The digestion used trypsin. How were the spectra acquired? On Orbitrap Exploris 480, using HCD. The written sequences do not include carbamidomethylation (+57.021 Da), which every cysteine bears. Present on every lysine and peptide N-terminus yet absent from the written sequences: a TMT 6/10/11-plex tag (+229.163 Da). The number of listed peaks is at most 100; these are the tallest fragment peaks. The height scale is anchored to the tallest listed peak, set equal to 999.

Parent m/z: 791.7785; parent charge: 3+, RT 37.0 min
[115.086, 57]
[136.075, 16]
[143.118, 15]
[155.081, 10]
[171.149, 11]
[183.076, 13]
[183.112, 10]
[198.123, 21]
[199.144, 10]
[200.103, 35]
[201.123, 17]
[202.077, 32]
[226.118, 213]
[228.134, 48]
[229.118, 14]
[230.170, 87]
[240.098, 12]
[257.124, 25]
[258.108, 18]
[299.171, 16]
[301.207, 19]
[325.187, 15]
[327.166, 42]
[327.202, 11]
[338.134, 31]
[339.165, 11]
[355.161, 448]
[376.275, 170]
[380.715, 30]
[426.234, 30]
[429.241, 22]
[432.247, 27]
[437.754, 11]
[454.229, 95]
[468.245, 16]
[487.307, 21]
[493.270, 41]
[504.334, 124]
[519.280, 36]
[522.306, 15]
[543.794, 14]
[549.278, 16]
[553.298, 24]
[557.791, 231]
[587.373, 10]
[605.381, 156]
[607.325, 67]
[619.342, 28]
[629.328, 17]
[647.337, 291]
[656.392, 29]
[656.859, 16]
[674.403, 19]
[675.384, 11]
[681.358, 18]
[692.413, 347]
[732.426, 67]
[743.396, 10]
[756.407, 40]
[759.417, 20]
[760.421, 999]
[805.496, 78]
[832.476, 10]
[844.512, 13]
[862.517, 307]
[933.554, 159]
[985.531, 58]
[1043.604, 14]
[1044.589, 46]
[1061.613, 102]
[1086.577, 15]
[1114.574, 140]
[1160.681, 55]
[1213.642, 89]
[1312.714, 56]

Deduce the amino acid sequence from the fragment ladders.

Precursor m/z 791.7785 at 3+ works out to 2372.314 Da neutral mass.

From the C-terminus, the y series, with water plus one proton (19.018) as its origin:
y1 376.275: +357.257 = K(+229.16)
y2 504.334: +128.059 = Q
y3 605.381: +101.047 = T
y4 692.413: +87.032 = S
y5 805.496: +113.083 = L/I
y6 862.517: +57.021 = G
y7 933.554: +71.037 = A
y8 1061.613: +128.059 = Q
y9 1160.681: +99.068 = V
The last y ion falls 1212.64 short of MH+, which corresponds to a gap (residues unknown)

The b series goes from the N-terminus, and its starting value is a proton (1.007):
b1 301.207: +300.200 = A with the terminal +229.16
b2 432.247: +131.040 = M
b3 519.280: +87.033 = S
b4 647.337: +128.057 = Q
b5 760.421: +113.084 = L/I
b7 985.531: +225.110 = a gap that may be P + Q (this step gives no order)
b8 1114.574: +129.043 = E
b9 1213.642: +99.068 = V
b10 1312.714: +99.072 = V

What the steps support is AMSQL<225.110>EVVQAGLSTQK; they leave the rest open. L stands for leucine or isoleucine, which have the same mass.

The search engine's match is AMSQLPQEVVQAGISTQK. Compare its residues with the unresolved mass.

- PQ: calculated 225.111, observed 225.110
Its calculated mass is 2372.314 Da, and the precursor gives 2372.314.

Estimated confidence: 99%
Ions assigned:
376.28,y1
504.33,y2
605.38,y3
692.41,y4
805.50,y5
862.52,y6
933.55,y7
1061.61,y8
1160.68,y9
301.21,b1
432.25,b2
519.28,b3
647.34,b4
760.42,b5
985.53,b7
1114.57,b8
1213.64,b9
1312.71,b10
487.31,y2-NH3
587.37,y3-H2O
674.40,y4-H2O
675.38,y4-NH3
844.51,y6-H2O
1043.60,y8-H2O
1044.59,y8-NH3
522.31,y8-H2O 2+
629.33,b4-H2O
743.40,b5-NH3
619.34,a4
732.43,a5
1086.58,a8
171.15,int VV-CO
183.11,int IS-H2O
198.12,int PQ-CO
199.14,int VV
200.10,int QA
201.12,int IS
226.12,int PQ
228.13,int VQ
229.12,int EV
240.10,int QE-H2O
257.12,int QAG
258.11,int QE
299.17,int VQA
327.20,int VVQ
355.16,int PQE
426.23,int SQLP
454.23,int PQEV
468.25,int LPQE
553.30,int PQEVV
681.36,int PQEVVQ
230.17,intact tag